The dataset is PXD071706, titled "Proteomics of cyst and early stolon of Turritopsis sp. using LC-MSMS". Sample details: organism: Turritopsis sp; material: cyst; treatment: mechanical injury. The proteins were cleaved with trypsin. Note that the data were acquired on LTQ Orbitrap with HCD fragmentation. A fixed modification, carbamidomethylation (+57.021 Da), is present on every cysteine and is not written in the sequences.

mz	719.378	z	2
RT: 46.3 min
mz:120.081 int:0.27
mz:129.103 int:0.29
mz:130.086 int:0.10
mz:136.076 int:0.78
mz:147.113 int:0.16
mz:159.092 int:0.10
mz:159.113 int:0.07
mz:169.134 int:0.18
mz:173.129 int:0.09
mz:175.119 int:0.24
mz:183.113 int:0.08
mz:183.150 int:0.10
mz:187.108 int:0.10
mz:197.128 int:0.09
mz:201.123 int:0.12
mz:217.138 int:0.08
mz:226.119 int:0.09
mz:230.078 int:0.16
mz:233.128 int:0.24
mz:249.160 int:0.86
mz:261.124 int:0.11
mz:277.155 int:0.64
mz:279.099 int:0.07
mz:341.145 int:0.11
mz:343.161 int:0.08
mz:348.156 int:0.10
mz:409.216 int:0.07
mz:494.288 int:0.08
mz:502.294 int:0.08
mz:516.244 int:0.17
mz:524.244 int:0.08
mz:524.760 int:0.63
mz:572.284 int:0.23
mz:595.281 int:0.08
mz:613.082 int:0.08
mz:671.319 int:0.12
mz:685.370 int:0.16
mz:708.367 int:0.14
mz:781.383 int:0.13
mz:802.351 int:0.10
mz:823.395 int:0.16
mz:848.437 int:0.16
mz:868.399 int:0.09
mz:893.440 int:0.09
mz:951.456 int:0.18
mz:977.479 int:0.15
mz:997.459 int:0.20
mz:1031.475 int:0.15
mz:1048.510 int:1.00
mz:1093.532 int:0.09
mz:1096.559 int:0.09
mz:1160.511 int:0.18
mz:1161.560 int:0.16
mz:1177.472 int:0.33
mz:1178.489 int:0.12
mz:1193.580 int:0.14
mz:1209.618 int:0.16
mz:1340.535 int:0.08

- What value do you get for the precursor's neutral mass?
  (m/z − 1.00728) × 2 = 1436.741 Da.

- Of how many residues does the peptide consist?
  Number of residues: 12.

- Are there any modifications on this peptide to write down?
  No reportable modification.

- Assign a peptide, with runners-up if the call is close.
  LYIPQDLAYGER (99%)

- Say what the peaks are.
  * 136.076 = immonium Y
* 175.119 = y1
* 226.119 = internal PQ
* 249.160 = a2
* 277.155 = b2
* 341.145 = internal PQD
* 516.244 = y9-NH3^2
* 524.244 = y4
* 524.760 = y9^2
* 595.281 = y5
* 708.367 = y6
* 823.395 = y7
* 951.456 = y8
* 1031.475 = y9-NH3
* 1048.510 = y9

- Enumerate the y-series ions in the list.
  y1, y4, y5, y6, y7, y8 and y9.

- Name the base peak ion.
  Identity of m/z 1048.510: y9 - the last 9 residues (PQDLAYGER), charge 1+.